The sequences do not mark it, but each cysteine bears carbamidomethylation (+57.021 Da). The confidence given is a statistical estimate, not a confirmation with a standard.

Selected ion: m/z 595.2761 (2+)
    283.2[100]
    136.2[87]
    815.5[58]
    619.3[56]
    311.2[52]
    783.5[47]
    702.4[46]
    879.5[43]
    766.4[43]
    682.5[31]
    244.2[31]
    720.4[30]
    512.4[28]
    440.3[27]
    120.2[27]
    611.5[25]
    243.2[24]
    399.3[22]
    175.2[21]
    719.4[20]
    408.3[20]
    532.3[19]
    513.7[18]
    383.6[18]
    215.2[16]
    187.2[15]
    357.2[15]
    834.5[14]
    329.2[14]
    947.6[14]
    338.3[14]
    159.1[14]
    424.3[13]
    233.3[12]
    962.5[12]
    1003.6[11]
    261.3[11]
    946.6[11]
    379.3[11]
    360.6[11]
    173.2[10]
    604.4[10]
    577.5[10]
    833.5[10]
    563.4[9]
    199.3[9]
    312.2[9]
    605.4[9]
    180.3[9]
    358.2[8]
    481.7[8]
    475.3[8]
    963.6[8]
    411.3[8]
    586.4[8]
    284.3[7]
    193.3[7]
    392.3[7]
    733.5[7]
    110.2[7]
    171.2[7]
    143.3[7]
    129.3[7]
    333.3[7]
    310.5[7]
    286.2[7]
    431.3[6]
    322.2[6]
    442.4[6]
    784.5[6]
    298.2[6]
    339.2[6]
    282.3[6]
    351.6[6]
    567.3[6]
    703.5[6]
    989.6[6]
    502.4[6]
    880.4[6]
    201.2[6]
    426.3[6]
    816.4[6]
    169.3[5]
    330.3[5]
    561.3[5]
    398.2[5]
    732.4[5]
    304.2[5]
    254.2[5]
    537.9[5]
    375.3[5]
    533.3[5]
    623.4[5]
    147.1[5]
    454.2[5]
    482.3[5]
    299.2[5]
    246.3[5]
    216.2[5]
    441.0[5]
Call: YFLM(+15.99)SGHYR
Est. probability: 99%
Mods: oxidation on M4 | Elemental formula: C55H76N14O14S | Calculated monoisotopic mass: 1188.5386 Da | Mass error: -0.8 ppm | Matched intensity: 31% | Cleavages seen: 7 of 8 | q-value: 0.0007 | Precursor neutral mass: 1188.538 Da
Assigned peaks:
110.2  imm H
120.2  imm F
175.2  y1
283.2  a2
311.2  b2
338.3  y2
424.3  b3
440.3  y7^2
475.3  y3
532.3  y4
533.3  y4 13C
586.4  precursor-H2O^2
619.3  y5
766.4  y6
834.5  b7-H2O
879.5  y7
880.4  y7 13C

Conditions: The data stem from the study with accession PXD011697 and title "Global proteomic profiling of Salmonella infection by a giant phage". Sample conditions: organism: Salmonella enterica serovar Typhimurium; material: cells; medium: M9CA medium with glucose. Peptides were generated by digestion with trypsin. MS/MS acquired on Orbitrap Fusion Lumos. Fragment m/z values are accurate only to about 0.5.